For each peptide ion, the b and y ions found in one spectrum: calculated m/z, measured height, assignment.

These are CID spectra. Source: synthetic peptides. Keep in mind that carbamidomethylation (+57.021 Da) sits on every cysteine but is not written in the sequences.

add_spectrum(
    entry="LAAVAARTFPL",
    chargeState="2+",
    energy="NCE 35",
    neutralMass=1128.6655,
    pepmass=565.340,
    peak_list=[(185.128,2,"b2"),(229.155,48,"y2"),(256.166,5,"b3"),(317.190,1,"y5²⁺"),(327.208,6,"b7²⁺"),(355.234,7,"b4"),(376.223,7,"y3"),(388.227,1,"y7²⁺"),(426.271,5,"b5"),(437.761,5,"y8²⁺"),(451.266,3,"b9²⁺"),(473.279,5,"y9²⁺"),(477.271,3,"y4"),(497.308,3,"b6"),(499.793,8,"b10²⁺"),(508.798,1,"y10²⁺"),(633.372,4,"y5"),(653.409,5,"b7"),(704.409,12,"y6"),(754.457,9,"b8"),(775.446,24,"y7"),(874.515,5,"y8"),(901.525,100,"b9"),(945.552,6,"y9"),(998.578,1,"b10"),(1016.589,1,"y10")]
)

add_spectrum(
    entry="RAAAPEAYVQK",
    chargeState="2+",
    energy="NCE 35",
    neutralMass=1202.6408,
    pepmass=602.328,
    peak_list=[(228.146,4,"b2"),(234.140,1,"b5²⁺"),(275.171,12,"y2"),(298.661,2,"b6²⁺"),(299.183,12,"b3"),(334.180,7,"b7²⁺"),(369.195,1,"y6²⁺"),(370.220,9,"b4"),(374.240,13,"y3"),(415.711,13,"b8²⁺"),(453.240,1,"y8²⁺"),(465.246,6,"b9²⁺"),(467.272,2,"b5"),(524.277,1,"y10²⁺"),(529.275,2,"b10²⁺"),(537.303,9,"y4"),(596.315,24,"b6"),(608.340,15,"y5"),(667.352,51,"b7"),(737.383,1,"y6"),(830.416,76,"b8"),(834.436,9,"y7"),(905.473,2,"y8"),(929.484,100,"b9"),(976.510,2,"y9"),(1047.547,5,"y10"),(1057.542,47,"b10")]
)

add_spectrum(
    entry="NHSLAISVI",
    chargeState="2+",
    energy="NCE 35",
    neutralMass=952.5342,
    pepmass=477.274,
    peak_list=[(231.170,23,"y2"),(252.109,1,"b2"),(262.135,1,"b5²⁺"),(318.202,50,"y3"),(339.141,3,"b3"),(362.193,6,"b7²⁺"),(411.727,100,"b8²⁺"),(420.253,22,"y8²⁺"),(431.286,22,"y4"),(452.225,4,"b4"),(502.324,2,"y5"),(523.262,10,"b5"),(636.346,88,"b6"),(702.440,1,"y7"),(723.378,44,"b7"),(822.447,36,"b8"),(839.499,2,"y8")]
)

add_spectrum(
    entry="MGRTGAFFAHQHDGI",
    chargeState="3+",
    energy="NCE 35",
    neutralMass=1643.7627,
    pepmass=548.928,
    peak_list=[(173.089,2,"b3²⁺"),(189.069,5,"b2"),(189.123,5,"y2"),(221.108,1,"y4²⁺"),(252.123,1,"b5²⁺"),(285.138,1,"y5²⁺"),(304.150,6,"y3"),(345.170,11,"b3"),(353.667,35,"y6²⁺"),(361.176,7,"b7²⁺"),(389.186,17,"y7²⁺"),(434.710,15,"b8²⁺"),(441.209,17,"y4"),(446.218,6,"b4"),(462.720,24,"y8²⁺"),(470.229,12,"b9²⁺"),(503.239,17,"b5"),(536.254,5,"y9²⁺"),(538.758,27,"b10²⁺"),(569.268,13,"y5"),(571.773,1,"y10²⁺"),(574.277,12,"b6"),(600.283,3,"y11²⁺"),(602.788,35,"b11²⁺"),(650.807,9,"y12²⁺"),(671.317,100,"b12²⁺"),(706.327,44,"y6"),(721.345,42,"b7"),(728.831,75,"b13²⁺"),(728.858,75,"y13²⁺"),(757.341,86,"b14²⁺"),(757.368,86,"y14²⁺"),(777.364,29,"y7"),(868.413,15,"b8"),(924.432,8,"y8"),(939.451,25,"b9"),(1071.501,1,"y9"),(1076.509,2,"b10"),(1204.568,4,"b11")]
)

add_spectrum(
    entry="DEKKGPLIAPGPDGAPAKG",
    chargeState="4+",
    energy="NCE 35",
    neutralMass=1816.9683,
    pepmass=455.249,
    peak_list=[(138.089,1,"y3²⁺"),(186.616,15,"y4²⁺"),(186.768,15,"b5³⁺"),(204.134,1,"y2"),(219.118,1,"b6³⁺"),(222.134,1,"y5²⁺"),(245.077,1,"b2"),(250.645,3,"y6²⁺"),(251.137,3,"b4²⁺"),(256.813,1,"b7³⁺"),(275.171,2,"y3"),(308.158,1,"y7²⁺"),(318.187,1,"b9³⁺"),(328.174,1,"b6²⁺"),(350.538,1,"b10³⁺"),(356.685,12,"y8²⁺"),(372.224,100,"y4"),(373.172,20,"b3"),(385.196,1,"y9²⁺"),(401.896,2,"b12³⁺"),(433.722,2,"y10²⁺"),(440.238,25,"b13³⁺"),(441.258,7,"b8²⁺"),(443.261,4,"y5"),(459.245,12,"b14³⁺"),(469.241,2,"y11²⁺"),(482.924,61,"b15³⁺"),(500.283,11,"y6"),(501.267,3,"b4"),(515.275,2,"b16³⁺"),(525.303,11,"b10²⁺"),(525.307,11,"y17³⁺"),(525.783,11,"y12²⁺"),(553.814,82,"b11²⁺"),(558.288,2,"b5"),(568.321,5,"y18³⁺"),(581.653,5,"b18³⁺"),(582.325,1,"y13²⁺"),(602.340,1,"b12²⁺"),(615.310,6,"y7"),(630.851,1,"y14²⁺"),(655.341,1,"b6"),(659.854,10,"b13²⁺"),(688.364,56,"b14²⁺"),(712.362,1,"y8"),(723.883,6,"b15²⁺"),(768.425,1,"b7"),(769.384,1,"y9"),(772.409,1,"b16²⁺"),(787.457,1,"y17²⁺"),(807.928,1,"b17²⁺"),(866.437,1,"y10"),(881.509,1,"b8"),(952.546,1,"b9"),(1203.673,1,"b12")]
)

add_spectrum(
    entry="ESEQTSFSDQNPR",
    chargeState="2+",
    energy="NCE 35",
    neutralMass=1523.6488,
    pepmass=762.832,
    peak_list=[(217.082,1,"b2"),(272.172,40,"y2"),(346.124,1,"b3"),(386.215,30,"y3"),(432.204,1,"y7²⁺"),(474.183,6,"b4"),(514.273,23,"y4"),(526.244,1,"y9²⁺"),(575.231,9,"b5"),(590.273,11,"y10²⁺"),(629.300,34,"y5"),(654.794,7,"y11²⁺"),(662.263,10,"b6"),(698.310,14,"y12²⁺"),(716.332,100,"y6"),(809.331,13,"b7"),(863.401,70,"y7"),(896.363,7,"b8"),(950.433,83,"y8"),(1011.390,13,"b9"),(1051.480,56,"y9"),(1139.449,13,"b10"),(1179.539,9,"y10"),(1253.492,25,"b11"),(1308.582,1,"y11"),(1350.544,1,"b12"),(1395.614,1,"y12")]
)

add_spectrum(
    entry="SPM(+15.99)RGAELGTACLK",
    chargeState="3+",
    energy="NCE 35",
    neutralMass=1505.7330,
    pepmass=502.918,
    peak_list=[(147.113,1,"y1"),(185.092,1,"b2"),(244.618,1,"b4²⁺"),(246.136,1,"y4²⁺"),(260.197,1,"y2"),(273.129,1,"b5²⁺"),(296.660,2,"y5²⁺"),(308.647,9,"b6²⁺"),(325.171,2,"y6²⁺"),(332.127,2,"b3"),(373.169,72,"b7²⁺"),(381.713,9,"y7²⁺"),(429.711,100,"b8²⁺"),(446.234,3,"y8²⁺"),(458.221,21,"b9²⁺"),(481.752,4,"y9²⁺"),(488.229,3,"b4"),(491.265,28,"y4"),(508.745,2,"b10²⁺"),(510.263,1,"y10²⁺"),(544.264,3,"b11²⁺"),(545.250,2,"b5"),(588.314,3,"y11²⁺"),(592.312,20,"y5"),(616.287,12,"b6"),(624.279,2,"b12²⁺"),(649.334,64,"y6"),(661.831,6,"y12²⁺"),(680.821,7,"b13²⁺"),(710.358,1,"y13²⁺"),(745.330,30,"b7"),(762.418,11,"y7"),(858.414,5,"b8"),(891.460,2,"y8"),(915.435,1,"b9"),(962.498,1,"y9"),(1016.483,1,"b10"),(1019.519,1,"y10"),(1087.520,1,"b11"),(1175.620,1,"y11"),(1247.551,1,"b12")]
)